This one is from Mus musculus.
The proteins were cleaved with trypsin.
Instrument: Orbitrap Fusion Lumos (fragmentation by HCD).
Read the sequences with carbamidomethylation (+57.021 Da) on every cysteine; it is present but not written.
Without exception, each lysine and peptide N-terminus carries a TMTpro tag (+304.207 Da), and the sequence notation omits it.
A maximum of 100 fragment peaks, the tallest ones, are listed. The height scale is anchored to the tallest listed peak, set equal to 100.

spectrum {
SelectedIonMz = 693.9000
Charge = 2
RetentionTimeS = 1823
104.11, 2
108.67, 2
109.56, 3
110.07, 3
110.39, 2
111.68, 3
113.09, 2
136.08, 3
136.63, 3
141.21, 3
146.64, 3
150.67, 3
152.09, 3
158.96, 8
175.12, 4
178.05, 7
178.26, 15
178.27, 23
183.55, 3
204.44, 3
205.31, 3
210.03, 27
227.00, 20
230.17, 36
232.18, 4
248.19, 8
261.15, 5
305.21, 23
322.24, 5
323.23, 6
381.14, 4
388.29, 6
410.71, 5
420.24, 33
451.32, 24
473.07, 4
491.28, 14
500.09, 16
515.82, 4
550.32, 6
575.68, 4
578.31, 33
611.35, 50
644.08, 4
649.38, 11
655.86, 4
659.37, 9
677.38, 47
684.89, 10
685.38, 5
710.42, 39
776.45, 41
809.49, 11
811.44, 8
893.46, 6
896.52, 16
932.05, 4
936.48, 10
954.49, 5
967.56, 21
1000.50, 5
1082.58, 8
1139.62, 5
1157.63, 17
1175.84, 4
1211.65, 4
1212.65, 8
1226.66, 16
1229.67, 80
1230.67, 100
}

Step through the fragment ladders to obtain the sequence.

The neutral mass calculated from the precursor m/z 693.9000 and charge 2+ is 1385.785 Da.

y series, C-terminal end first, starting from the mass of water plus a proton (19.018):
y1 451.32: +432.30 = K(+304.21)
y2 611.35: +160.03 = C(+57.02)
y3 710.42: +99.07 = V
y4 809.49: +99.07 = V
y5 896.52: +87.03 = S
y6 967.56: +71.04 = A
Subtracting the last y ion from MH+: 419.23 = D with the terminal +304.21

Stepping through the b ions from the N-terminus, beginning from a proton (1.007):
b1 420.24: +419.23 = D with the terminal +304.21
b2 491.28: +71.04 = A
b3 578.31: +87.03 = S
b4 677.38: +99.07 = V
b5 776.45: +99.07 = V
b6 936.48: +160.03 = C(+57.02)
Remainder from the last b ion to MH+ minus water: 432.30 = K(+304.21)

The peptide that matches is DASVVCK, with a calculated mass of 1385.783 Da.

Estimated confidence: 99%
Fragment ions:
tag ion: 305.21
b1: 420.24
y1: 451.32
b2: 491.28
a3: 550.32
b3: 578.31
y2: 611.35
a4: 649.38
b4-H2O: 659.37
b4: 677.38
p-H2O++: 684.89
y3: 710.42
b5: 776.45
y4: 809.49
y5: 896.52
b6: 936.48
y6: 967.56